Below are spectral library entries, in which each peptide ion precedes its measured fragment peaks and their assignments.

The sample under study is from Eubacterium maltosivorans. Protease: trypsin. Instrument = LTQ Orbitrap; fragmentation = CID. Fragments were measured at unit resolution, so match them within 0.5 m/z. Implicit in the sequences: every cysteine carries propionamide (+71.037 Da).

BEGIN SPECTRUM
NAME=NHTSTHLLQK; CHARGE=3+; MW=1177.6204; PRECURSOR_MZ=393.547
mz;int;Ion
129.07;1;
146.98;2;
148.80;2;
235.10;3;b2-NH3
252.15;3;b2
317.17;1;
319.79;2;
325.72;3;
326.36;2;
331.06;4;
339.77;5;b6(2+)
349.48;2;
355.70;4;
359.17;2;
364.65;2;
370.25;1;
371.04;1;
373.24;2;
375.00;3;
376.21;8;
377.42;1;
378.98;2;
380.80;3;
381.51;3;
382.17;30;
383.76;3;
384.68;3;
386.77;100;
387.99;10;
444.07;2;
452.95;4;b8(2+)
464.49;9;y8(2+)
467.59;1;
480.10;1;
501.47;3;y4
508.65;2;
516.68;3;
517.44;3;
523.11;2;
525.49;2;
END SPECTRUM
Reliability: very strong

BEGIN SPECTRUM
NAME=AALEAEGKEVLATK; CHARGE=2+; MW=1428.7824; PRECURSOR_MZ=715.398
mz;int;Ion
319.23;31;y3
459.80;18;
523.37;28;y10(2+)
578.62;22;
587.95;48;y11(2+)
642.21;25;b7
644.55;64;y12(2+)
660.21;23;y6
668.87;19;
680.06;31;y13(2+)
687.87;17;
689.58;57;
697.16;39;
703.80;27;
706.39;66;parent-H2O(2+)
707.09;47;
788.49;21;y7
798.15;17;
845.56;54;y8
895.31;33;
899.60;19;b9
906.41;20;
917.20;26;
918.10;31;
927.61;19;
948.41;32;
951.09;22;
952.12;45;
974.67;47;y9
975.62;24;y9 isotope
998.94;100;
999.81;42;
1045.48;100;y10
1046.77;34;
1111.44;39;b11
1112.58;22;b11 isotope
1174.50;29;y11
1182.50;23;b12
1183.60;26;
1283.76;21;b13
END SPECTRUM
Reliability: very strong

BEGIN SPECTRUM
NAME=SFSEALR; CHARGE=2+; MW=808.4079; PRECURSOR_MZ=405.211
mz;int;Ion
187.11;3;
207.06;26;a2
234.89;25;b2
235.89;3;
260.35;4;
262.79;2;
279.20;2;
283.14;13;
284.20;34;
288.09;3;
301.08;2;
302.16;3;
330.72;3;
344.79;2;
358.45;3;
359.19;7;y3
374.52;12;
375.38;4;
384.03;2;
387.23;21;
388.55;3;
391.90;2;
393.11;2;
394.96;3;
396.37;100;parent-H2O(2+)
397.53;3;
446.65;2;
468.39;3;
476.73;6;
488.49;3;
497.13;2;
521.16;3;
522.06;2;
545.48;9;
546.42;5;
557.38;3;y5-H2O
574.71;3;
575.44;55;y5
576.51;5;y5 isotope
677.50;4;
END SPECTRUM
Reliability: strong